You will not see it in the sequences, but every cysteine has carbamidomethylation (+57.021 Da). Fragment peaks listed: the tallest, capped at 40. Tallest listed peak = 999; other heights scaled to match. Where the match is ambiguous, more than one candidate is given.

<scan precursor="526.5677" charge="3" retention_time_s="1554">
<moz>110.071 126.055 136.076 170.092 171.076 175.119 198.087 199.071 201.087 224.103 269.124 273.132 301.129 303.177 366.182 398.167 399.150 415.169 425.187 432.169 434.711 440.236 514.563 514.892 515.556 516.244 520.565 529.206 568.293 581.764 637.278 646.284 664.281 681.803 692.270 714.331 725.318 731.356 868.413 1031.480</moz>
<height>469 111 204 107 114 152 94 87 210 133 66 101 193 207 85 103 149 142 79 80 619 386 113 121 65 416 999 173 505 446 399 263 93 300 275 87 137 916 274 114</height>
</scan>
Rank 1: QSAEMYHYQHQR, 0.99
Modified residues: none
Elemental formula: C67H96N22O21S
Error: -1.8 ppm
Cleavages seen: 11 of 11
Species: Homo sapiens
Precursor neutral mass: 1576.681 Da
Stretches of unproven order: none
Ion assignments:
- parent-18^3+, 520.565
- y5, 731.356
- y6^2+, 434.711
- y4, 568.293
- immonium H, 110.071
- y8^2+, 581.764
- y7^2+, 516.244
- y9-18^2+, 637.278
- y3, 440.236
- y10^2+, 681.803
- b6-18, 692.270
- y6, 868.413
- y9^2+, 646.284
- int(AE), 201.087
- y2, 303.177
- immonium Y, 136.076
- int(YH), 301.129
- b5-18, 529.206
- y1, 175.119
- b4-17, 399.150
- b7-18^2+, 415.169
- y11^2+, 725.318
- y7, 1031.480
- b4-18, 398.167
- int(YH-28), 273.132
- b2-18, 198.087
- y5-17, 714.331
- b2-17, 199.071
- y5^2+, 366.182
- int(MYH), 432.169
- b3-18, 269.124

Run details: The sample comes from Homo sapiens. Fragmentation technique: HCD.